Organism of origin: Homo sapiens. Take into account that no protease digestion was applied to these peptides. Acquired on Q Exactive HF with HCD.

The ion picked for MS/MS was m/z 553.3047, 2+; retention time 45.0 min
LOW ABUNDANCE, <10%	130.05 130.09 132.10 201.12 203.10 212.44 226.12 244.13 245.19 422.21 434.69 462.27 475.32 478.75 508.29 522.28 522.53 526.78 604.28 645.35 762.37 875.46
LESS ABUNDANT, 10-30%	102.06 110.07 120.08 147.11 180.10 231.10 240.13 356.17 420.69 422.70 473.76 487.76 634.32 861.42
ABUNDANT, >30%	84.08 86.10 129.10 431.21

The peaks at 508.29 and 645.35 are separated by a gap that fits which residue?
Gap: 137.06 | Match: histidine (H) | Residue mass: 137.06

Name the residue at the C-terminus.
Leucine or isoleucine, i.e. L/I.

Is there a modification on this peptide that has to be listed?
None.

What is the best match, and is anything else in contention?
KEHLHTDIL - very high, 99%

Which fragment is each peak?
K-NH3 immonium 84.08
L/I immonium 86.10
E immonium 102.06
H immonium 110.07
y1+ 132.10
b2-H2O+ 240.13
y2+ 245.19
b7-H2O++ 422.21
b7-NH3++ 422.70
b7++ 431.21
b8-H2O++ 478.75
b8++ 487.76
b4+ 508.29
b5+ 645.35
b7+ 861.42